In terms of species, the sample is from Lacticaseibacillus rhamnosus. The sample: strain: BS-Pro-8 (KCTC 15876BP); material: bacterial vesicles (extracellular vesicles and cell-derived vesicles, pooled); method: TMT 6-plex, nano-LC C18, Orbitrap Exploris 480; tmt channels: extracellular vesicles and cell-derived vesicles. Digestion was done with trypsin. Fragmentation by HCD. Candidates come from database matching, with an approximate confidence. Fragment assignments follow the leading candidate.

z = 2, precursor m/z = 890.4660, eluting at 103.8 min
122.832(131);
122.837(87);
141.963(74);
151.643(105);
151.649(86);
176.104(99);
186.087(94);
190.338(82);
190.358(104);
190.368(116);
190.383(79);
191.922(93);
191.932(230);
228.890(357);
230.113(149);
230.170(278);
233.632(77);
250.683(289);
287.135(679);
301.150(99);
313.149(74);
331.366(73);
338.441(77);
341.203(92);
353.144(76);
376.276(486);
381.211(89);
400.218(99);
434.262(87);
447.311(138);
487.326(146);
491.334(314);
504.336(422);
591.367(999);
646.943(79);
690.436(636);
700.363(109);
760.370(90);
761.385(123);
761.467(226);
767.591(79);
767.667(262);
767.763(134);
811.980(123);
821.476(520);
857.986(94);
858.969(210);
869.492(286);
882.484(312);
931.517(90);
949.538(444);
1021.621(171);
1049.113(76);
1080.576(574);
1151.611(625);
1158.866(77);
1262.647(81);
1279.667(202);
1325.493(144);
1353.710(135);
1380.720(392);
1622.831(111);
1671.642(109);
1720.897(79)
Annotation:
186.087: int GQ
230.113: int TQ
230.170: whole tag
287.135: b3
301.150: int TQA
376.276: y1
400.218: b4
447.311: y2
504.336: y3
591.367: y4
690.436: y5
700.363: b7
821.476: y6
931.517: y7-H2O
949.538: y7
1080.576: y8
1151.611: y9
1262.647: y10-NH3
1279.667: y10
1380.720: y11
Best hit: TGQITQAMQMVSGAK[+229.1629], 99%
Elemental formula: C71[13C]4H131N20[15N]O24S2
Mass error: -2.7 ppm
Intensity explained: 54%
Bond coverage: 12 of 14
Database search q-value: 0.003
Source protein: ATP synthase gamma chain (atpG, A0AAX0K471)
Position in protein: 18-32